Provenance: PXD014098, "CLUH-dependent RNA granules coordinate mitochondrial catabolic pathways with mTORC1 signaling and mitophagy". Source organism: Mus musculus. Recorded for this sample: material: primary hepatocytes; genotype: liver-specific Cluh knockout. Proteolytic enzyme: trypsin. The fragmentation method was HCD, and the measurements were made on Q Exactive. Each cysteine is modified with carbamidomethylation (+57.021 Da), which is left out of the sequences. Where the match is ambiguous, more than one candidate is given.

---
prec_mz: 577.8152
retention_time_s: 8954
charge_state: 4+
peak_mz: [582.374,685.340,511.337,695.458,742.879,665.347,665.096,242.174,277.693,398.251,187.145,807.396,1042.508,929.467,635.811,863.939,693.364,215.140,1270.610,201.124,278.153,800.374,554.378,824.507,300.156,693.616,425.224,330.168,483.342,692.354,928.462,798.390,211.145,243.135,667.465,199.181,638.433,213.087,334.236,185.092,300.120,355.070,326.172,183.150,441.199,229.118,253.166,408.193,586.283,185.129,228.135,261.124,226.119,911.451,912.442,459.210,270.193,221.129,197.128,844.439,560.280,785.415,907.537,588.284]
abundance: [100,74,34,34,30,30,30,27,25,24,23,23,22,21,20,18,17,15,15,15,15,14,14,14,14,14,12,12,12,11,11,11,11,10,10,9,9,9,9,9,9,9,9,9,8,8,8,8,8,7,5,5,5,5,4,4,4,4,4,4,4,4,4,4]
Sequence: LRQLALETIDINKDPYFMK
Confidence: 99%
Also possible: none in contention
Molecular formula: C105H170N26O30S | Precursor mass error: +0.9 ppm | Protein match: Splicing factor 3A subunit 2 (Sf3a2, Q62203) | Taxon: Mus musculus | Precursor neutral mass: 2307.232 Da | Order not fixed by the main ion series: L1-R2, D10-I11, M18-K19
Peak assignments: DP-CO internal = 185.092 | LA internal = 185.129 | TI-CO internal = 187.145 | TI-H2O internal = 197.128 | ID-CO internal = 201.124 | DP internal = 213.087 | TI internal = 215.140 | IN internal = 228.135 | ID internal = 229.118 | LE internal = 243.135 | b2-NH3 = 253.166 | y2-NH3 = 261.124 | b2 = 270.193 | y2 = 278.153 | TID internal = 330.168 | b3 = 398.251 | y3-NH3 = 408.193 | y3 = 425.224 | ETID internal = 459.210 | a4 = 483.342 | b4 = 511.337 | a5 = 554.378 | b5 = 582.374 | y4 = 588.284 | y10++ = 635.811 | a6 = 667.465 | y5 = 685.340 | y11++ = 692.354 | b6 = 695.458 | y12++ = 742.879 | y13-H2O++ = 798.390 | y6 = 800.374 | y13++ = 807.396 | b7 = 824.507 | y14++ = 863.939 | b8-H2O = 907.537 | y7 = 928.462 | y8 = 1042.508 | y10 = 1270.610